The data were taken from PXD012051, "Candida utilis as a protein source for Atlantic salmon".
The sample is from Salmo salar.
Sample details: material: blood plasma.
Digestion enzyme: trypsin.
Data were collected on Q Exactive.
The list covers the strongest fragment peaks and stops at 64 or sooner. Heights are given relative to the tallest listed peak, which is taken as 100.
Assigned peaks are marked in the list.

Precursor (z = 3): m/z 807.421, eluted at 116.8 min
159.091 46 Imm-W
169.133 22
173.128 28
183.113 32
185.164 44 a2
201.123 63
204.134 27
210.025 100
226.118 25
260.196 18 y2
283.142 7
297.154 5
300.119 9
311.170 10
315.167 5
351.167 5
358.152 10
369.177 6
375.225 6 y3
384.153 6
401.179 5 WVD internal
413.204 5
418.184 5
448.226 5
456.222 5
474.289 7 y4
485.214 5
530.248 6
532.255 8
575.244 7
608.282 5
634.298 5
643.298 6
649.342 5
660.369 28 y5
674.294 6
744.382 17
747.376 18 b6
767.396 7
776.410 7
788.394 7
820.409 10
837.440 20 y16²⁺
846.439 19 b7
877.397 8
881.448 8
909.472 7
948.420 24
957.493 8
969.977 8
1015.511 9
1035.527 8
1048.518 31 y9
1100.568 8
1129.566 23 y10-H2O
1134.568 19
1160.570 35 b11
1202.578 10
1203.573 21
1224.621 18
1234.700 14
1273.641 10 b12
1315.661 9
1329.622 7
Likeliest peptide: IVAYYHVGAADLVSDSVWVDIK, probability 0.90
Modified residues: none
Chemical formula: C113H170N26O33
Calculated mass: 2419.2424 Da
Matched intensity: 32%
Bond coverage: 9 of 21
Organism: Salmo salar
Observed mass: 2419.241 Da